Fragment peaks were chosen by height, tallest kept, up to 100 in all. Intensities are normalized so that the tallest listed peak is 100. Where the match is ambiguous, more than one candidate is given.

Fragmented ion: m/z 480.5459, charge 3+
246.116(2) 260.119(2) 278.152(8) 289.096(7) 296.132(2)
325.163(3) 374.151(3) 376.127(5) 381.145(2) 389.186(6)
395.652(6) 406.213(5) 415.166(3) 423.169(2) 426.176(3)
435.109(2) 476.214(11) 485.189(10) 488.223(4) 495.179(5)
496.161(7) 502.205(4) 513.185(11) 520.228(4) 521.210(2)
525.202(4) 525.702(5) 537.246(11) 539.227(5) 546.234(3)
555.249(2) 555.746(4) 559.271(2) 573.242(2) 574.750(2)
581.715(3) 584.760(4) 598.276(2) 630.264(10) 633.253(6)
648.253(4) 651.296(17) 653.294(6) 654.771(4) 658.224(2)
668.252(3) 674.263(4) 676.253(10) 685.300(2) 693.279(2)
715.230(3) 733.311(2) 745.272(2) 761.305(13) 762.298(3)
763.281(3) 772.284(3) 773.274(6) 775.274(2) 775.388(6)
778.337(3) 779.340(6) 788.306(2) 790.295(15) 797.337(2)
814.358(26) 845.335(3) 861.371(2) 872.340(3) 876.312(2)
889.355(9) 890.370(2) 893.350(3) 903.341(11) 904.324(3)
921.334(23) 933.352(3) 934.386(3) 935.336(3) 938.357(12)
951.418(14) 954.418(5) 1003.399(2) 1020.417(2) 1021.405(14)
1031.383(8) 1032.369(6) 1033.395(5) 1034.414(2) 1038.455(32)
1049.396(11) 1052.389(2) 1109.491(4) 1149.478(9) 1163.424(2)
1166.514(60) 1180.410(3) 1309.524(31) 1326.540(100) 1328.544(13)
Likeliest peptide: IC(cam)GASHYNMQMK
Confidence: 0.99
Could also be: n/a
Stretches of unproven order: M11-K12
Peaks accounted for:
| m/z | ion |
|---|---|
| 1326.540 | y11 |
| 1166.514 | y10 |
| 1038.455 | y8 |
| 1309.524 | y11-NH3 |
| 814.358 | y6 |
| 651.296 | y5 |
| 951.418 | y7 |
| 537.246 | y4 |
| 476.214 | y7²⁺ |
| 1149.478 | y10-NH3 |
| 278.152 | y2 |
| 289.096 | C(cam)GA internal |
| 389.186 | y3-NH3 |
| 406.213 | y3 |
| 376.127 | C(cam)GAS internal |
| 502.205 | SHYN internal |
| 520.228 | y4-NH3 |
| 654.771 | y11-H2O²⁺ |
| 1109.491 | y9 |
| 934.386 | y7-NH3 |
| 546.234 | y9-H2O²⁺ |
| 374.151 | NMQ internal |
| 555.249 | y9²⁺ |
| 797.337 | y6-NH3 |
| 574.750 | y10-H2O²⁺ |
| 1034.414 | b9 |

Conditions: Sampled organism(s): Flavobacterium johnsoniae. For digestion, trypsin was used. The mass spectrometer was timsTOF Pro.